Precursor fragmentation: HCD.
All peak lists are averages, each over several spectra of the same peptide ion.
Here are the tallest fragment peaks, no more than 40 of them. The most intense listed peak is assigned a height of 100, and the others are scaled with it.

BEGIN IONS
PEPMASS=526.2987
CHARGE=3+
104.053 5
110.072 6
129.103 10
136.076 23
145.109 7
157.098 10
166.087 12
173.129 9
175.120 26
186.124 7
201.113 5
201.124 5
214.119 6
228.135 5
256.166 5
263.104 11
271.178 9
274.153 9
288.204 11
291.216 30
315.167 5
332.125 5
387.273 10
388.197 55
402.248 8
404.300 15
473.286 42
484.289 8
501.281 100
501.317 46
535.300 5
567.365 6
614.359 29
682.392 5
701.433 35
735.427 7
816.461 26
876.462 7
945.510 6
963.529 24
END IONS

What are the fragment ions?
175.120 y1 +R | 288.204 y2 +L | 387.273 y3 +V | 501.317 y4 +N | 701.433 y6 +SI | 816.461 y7 +D | 963.529 y8 +F | 274.153 b1 +[iTRAQ4plex]-E | 388.197 b2 +N | 501.281 b3 +I | 614.359 b4 +I | 876.462 b6 +FD | 271.178 y2-NH3 | 484.289 y4-NH3 | 473.286 a3 | 173.129 internal SI-CO | 186.124 internal NV-CO | 201.124 internal SI | 214.119 internal NV | 228.135 internal NI | 263.104 internal FD | 315.167 internal SIN | 145.109 cleaved tag

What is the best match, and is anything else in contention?
[iTRAQ4plex]-ENIIFDSINVLR - high

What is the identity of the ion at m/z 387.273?
Assignment for m/z 387.273: y3, i.e. the last 3 residues (VLR), charge 1+.